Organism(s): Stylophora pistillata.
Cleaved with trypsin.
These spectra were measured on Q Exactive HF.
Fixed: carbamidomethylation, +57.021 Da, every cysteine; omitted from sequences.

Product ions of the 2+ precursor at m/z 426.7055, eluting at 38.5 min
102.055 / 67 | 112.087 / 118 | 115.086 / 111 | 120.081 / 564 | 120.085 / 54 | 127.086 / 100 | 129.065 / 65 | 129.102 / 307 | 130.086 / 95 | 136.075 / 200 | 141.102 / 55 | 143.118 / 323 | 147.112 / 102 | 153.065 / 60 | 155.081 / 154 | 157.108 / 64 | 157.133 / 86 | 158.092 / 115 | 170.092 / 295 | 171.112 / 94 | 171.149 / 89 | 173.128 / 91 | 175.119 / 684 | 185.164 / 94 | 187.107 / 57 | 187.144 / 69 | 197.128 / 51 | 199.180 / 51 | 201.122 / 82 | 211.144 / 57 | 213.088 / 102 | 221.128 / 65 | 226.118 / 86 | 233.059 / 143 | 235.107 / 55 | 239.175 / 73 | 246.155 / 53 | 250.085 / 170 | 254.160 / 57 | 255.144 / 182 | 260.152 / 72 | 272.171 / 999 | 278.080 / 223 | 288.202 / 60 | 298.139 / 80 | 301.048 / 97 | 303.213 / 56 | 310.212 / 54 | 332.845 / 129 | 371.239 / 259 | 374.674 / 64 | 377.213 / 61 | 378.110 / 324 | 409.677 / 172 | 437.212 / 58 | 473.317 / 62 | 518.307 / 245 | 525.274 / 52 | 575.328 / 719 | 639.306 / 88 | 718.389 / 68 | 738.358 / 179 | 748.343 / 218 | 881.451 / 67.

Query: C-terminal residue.
Arginine (R)

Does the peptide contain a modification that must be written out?
Yes, it has dioxidation on M2.

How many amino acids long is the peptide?
7 residues.

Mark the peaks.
{"272.171": "y2", "575.328": "y5", "175.119": "y1", "120.081": "imm F", "371.239": "y3", "518.307": "y4", "278.080": "b2", "255.144": "y2-NH3", "738.358": "y6", "250.085": "a2", "112.087": "imm R-NH3", "158.092": "y1-NH3", "157.108": "y1-H2O", "254.160": "y2-H2O", "197.128": "VP internal"}

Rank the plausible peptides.
NM(diox)GFVPR, fairly confident

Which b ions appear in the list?
b2.

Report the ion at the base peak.
Peak m/z 272.171 -> y2: the last 2 residues (PR), charge 1+.

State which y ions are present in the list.
y1, y2, y3, y4, y5 and y6.

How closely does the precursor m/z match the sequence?
The deviation from the calculated m/z of 426.7053 is +0.6 ppm.